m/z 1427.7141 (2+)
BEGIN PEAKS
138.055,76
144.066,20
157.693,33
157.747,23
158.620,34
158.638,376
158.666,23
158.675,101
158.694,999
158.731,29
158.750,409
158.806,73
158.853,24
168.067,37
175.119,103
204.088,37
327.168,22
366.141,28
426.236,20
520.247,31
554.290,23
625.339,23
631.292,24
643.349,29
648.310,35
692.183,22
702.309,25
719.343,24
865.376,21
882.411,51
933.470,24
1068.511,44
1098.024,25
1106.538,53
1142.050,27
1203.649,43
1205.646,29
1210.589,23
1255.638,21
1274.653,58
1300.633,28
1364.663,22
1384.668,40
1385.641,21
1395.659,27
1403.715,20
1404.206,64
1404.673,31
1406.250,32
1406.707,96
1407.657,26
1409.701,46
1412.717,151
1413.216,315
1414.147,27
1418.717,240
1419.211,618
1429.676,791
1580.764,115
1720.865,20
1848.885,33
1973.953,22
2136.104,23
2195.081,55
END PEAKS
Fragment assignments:
m/z 175.12: y_1
m/z 327.17: b_4-H2O
m/z 426.24: b_5-H2O
m/z 520.25: y_6
m/z 554.29: b_6-H2O
m/z 625.34: b_7-H2O
m/z 643.35: b_7
m/z 648.31: y_8
m/z 702.31: y_9-NH3
m/z 719.34: y_9
m/z 865.38: y_10-NH3
m/z 882.41: y_10
m/z 1068.51: y_12
m/z 1098.02: y_24-NH3 2+
m/z 1106.54: y_24 2+
m/z 1142.05: y_25 2+
m/z 1210.59: y_14
m/z 1255.64: y_27 2+
m/z 1274.65: b_13
m/z 1384.67: y_16
m/z 1418.72: precursor-H2O 2+
m/z 1419.21: precursor-NH3 2+
m/z 1580.76: y_18
m/z 2136.10: b_22
m/z 2195.08: y_24-NH3
Peptide call: SLGSVQAPSYGARPVSSAASVYAGAGGSGSR
Confidence: probable
Other contenders: none in contention
Mods: none
Elemental formula: C120H192N38O43
Calculated mass: 2853.4005 Da
Precursor error: +4.6 ppm
Intensity explained: 29%
Taxon: Homo sapiens
Observed mass: 2853.414 Da
Order not shown by the fragments: S1-S4, V5-Q6, P8-R13, P14-V15, S20-V21, G24-A25, G26-S30

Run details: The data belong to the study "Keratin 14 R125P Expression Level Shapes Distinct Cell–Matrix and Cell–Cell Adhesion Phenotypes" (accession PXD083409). The sample was taken from Homo sapiens. Sample details: material: integrin adhesion complexes from keratinocytes; time: 72 h culture; extract: DTBP-crosslinked integrin adhesion complex isolation, in-gel trypsin digestion. Proteolysis was carried out with trypsin. Data acquired on Q Exactive HF.